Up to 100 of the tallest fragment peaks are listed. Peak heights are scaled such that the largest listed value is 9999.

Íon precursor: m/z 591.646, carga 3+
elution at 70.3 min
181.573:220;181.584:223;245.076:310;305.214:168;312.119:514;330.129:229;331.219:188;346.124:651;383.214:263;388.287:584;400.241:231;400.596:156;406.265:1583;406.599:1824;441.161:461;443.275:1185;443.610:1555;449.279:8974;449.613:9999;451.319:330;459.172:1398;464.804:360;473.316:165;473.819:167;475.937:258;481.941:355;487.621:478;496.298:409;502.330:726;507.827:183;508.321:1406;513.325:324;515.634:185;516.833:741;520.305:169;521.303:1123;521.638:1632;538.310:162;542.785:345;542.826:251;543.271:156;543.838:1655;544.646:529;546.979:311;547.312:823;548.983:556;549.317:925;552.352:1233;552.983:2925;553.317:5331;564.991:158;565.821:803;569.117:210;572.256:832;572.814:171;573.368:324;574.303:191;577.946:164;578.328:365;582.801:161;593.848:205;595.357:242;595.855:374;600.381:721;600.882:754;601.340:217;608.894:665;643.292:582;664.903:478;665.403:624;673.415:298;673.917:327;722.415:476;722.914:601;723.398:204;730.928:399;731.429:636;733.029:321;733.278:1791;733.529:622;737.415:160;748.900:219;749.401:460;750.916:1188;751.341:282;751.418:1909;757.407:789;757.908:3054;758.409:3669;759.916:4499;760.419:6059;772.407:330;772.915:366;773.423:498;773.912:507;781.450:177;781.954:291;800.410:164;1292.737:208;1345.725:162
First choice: [Acetyl]-ATDELASK[TMTpro]LS[Phospho]RR
Confidence: 85%
PTMs: acetylation on the N-terminus, a TMTpro tag on K8 and phosphorylation on S10
Chemical formula: C65[13C]7H127N20[15N]2O27P
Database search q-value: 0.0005
Observed mass: 1771.916 Da
Residues whose order the peaks leave open: A1-D3, S7-S10
Peak identities: b11-H3PO4++ 13C 751.418, b4 459.172, y7-H3PO4++ 552.352, b11-H3PO4++ 750.916, b5 572.256, y6++ 565.821, y6-H3PO4++ 516.833, y8-H3PO4++ 608.894, y10-H3PO4++ 13C 731.429, b6 643.292, b3-H2O 312.119, b4-H2O 441.161, y10-H3PO4++ 730.928, y9+++ 481.941, y9-H3PO4++ 13C 673.917, y4-H3PO4 513.325, y9-H3PO4++ 673.415, y11-H3PO4++ 13C 781.954, y3-H3PO4 400.241, b3 330.129, y7++ 601.340, y2 331.219, y11-H3PO4++ 781.450, b8-H2O++ 572.814, intact tag 305.214, y5-H3PO4++ 13C 473.819, y5-H3PO4++ 473.316

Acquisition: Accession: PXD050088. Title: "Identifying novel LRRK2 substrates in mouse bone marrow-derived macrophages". The sample was prepared from Mus musculus. Conditions of this sample: material: bone marrow-derived macrophages. Proteins were subjected to digestion with trypsin. Instrument: Orbitrap Eclipse (fragmentation by CID).